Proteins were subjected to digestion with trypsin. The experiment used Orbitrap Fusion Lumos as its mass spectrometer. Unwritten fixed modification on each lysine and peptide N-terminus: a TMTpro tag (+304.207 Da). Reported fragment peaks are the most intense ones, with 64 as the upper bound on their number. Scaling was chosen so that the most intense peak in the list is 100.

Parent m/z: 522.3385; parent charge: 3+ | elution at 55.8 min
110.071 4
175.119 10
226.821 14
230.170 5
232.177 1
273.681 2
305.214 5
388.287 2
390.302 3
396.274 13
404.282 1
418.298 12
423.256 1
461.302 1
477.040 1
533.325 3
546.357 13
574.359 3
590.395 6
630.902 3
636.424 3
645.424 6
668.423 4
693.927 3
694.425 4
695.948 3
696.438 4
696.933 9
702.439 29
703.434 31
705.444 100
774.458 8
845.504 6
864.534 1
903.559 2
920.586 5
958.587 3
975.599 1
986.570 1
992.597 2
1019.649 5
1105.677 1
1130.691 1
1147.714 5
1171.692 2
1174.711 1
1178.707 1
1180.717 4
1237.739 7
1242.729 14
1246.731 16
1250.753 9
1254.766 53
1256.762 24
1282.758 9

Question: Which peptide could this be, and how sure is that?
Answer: LQVEAIKR
P(correct): 0.99
Other candidates: none in contention

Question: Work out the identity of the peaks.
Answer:
y1	175.119
whole tag	305.214
a1	390.302
y4^2	396.274
b1	418.298
b2	546.357
y7^2	574.359
y2-NH3	590.395
b3	645.424
b7^2	695.948
b5	845.504
y5-NH3	903.559
y5	920.586
b6	958.587
y6	1019.649
y7-NH3	1130.691
y7	1147.714

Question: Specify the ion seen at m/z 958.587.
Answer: Identity of m/z 958.587: b6 - the first 6 residues (LQVEAI), charge 1+.

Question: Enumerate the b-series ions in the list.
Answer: b1, b2, b3, b5, b6 and b7.

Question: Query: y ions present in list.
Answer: y1, y4, y5, y6 and y7.